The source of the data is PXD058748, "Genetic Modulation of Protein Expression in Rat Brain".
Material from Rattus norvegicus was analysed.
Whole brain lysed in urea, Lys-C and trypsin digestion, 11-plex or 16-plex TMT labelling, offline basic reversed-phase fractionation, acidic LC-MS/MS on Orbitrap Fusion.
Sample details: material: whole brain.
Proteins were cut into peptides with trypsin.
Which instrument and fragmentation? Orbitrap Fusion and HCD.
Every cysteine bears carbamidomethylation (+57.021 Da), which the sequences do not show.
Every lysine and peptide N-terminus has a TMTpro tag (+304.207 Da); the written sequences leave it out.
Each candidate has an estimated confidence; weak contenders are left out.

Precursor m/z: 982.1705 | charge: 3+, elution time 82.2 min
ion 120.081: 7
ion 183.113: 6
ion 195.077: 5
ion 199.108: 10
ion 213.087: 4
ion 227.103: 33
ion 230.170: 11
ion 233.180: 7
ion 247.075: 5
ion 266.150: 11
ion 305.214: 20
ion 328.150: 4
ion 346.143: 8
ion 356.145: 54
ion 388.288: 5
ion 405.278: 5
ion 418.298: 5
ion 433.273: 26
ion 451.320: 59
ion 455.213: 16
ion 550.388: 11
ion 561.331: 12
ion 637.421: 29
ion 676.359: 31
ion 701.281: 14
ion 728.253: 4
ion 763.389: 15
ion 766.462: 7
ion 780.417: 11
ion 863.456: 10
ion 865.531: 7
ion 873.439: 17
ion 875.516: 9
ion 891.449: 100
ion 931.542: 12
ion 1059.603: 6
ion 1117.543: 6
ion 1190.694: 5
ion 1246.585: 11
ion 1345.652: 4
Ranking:
* QQDSQPEEVMDVLEM[Oxidation]VESVK (low)
* QQDSQPEEVM[Oxidation]DVLEMVESVK (very low)
Protein match: Pinin (Pnn, D3ZAY8) | Protein positions: 377-396 | Neutral mass: 2943.490 Da
Fragment annotation, taking the likeliest candidate: 199.108 -> internal PE-CO, 227.103 -> internal PE, 247.075 -> internal MD, 305.214 -> cleaved tag, 346.143 -> internal VMD, 356.145 -> internal PEE, 405.278 -> a1, 433.273 -> b1, 451.320 -> y1, 455.213 -> internal PEEV, 550.388 -> y2, 561.331 -> b2, 637.421 -> y3, 676.359 -> b3, 701.281 -> internal PEEVMD, 763.389 -> b4, 766.462 -> y4, 863.456 -> a5, 865.531 -> y5, 873.439 -> b5-H2O, 891.449 -> b5, 1117.543 -> b7, 1190.694 -> y8-CH4SO, 1246.585 -> b8, 1345.652 -> b9